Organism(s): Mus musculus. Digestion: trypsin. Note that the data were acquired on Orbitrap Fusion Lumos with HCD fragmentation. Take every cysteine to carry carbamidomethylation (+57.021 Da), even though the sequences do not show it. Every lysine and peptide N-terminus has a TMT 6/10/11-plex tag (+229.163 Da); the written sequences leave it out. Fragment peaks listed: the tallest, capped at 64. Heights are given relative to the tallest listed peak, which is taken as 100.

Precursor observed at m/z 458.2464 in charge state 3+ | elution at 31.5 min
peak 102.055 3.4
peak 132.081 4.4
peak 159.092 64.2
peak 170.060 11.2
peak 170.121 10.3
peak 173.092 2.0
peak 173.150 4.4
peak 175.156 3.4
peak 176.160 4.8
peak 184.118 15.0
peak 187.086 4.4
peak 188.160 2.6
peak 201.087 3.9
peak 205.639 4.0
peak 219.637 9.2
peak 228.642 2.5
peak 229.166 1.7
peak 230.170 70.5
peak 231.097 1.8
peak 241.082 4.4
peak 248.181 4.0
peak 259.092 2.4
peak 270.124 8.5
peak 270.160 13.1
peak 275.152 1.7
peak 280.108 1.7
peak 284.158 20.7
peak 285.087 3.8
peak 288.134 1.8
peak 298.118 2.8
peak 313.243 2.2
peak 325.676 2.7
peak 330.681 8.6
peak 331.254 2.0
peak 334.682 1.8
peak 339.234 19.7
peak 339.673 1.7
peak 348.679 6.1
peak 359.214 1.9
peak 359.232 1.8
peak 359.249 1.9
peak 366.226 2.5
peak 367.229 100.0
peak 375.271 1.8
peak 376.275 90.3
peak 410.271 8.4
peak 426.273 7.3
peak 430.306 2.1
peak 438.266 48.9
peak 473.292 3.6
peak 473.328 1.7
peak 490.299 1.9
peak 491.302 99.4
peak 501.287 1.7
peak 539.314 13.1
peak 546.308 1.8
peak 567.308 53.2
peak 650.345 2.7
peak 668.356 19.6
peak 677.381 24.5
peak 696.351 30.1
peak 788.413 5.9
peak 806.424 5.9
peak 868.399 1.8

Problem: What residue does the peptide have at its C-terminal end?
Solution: K = lysine.

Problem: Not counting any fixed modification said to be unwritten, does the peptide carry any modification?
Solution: No modification to report.

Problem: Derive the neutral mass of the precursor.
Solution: Take the m/z, subtract 1.00728, multiply what remains by 3, and you get 1371.717 Da.

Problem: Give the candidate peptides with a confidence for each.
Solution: HAEEWDK (near certain)

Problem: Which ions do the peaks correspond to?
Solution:
102.06: imm. E
159.09: imm. W
173.09: int(AE-CO)
184.12: b1 2+
201.09: int(AE)
219.64: b2 2+
230.17: intact tag
231.10: int(EE-CO)
241.08: int(EE-H2O)
259.09: int(EE)
275.15: b3-H2O 2+
284.16: b3 2+
330.68: y3-NH3 2+
339.23: a1
339.67: b4-H2O 2+
348.68: b4 2+
359.25: y1-NH3
367.23: b1
376.28: y1
410.27: a2
438.27: b2
473.29: y2-H2O
491.30: y2
539.31: a3
567.31: b3
668.36: a4
677.38: y3
696.35: b4
788.41: y4-H2O
806.42: y4

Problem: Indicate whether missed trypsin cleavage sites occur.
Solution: No, none.

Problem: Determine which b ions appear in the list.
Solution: b1, b2, b3 and b4.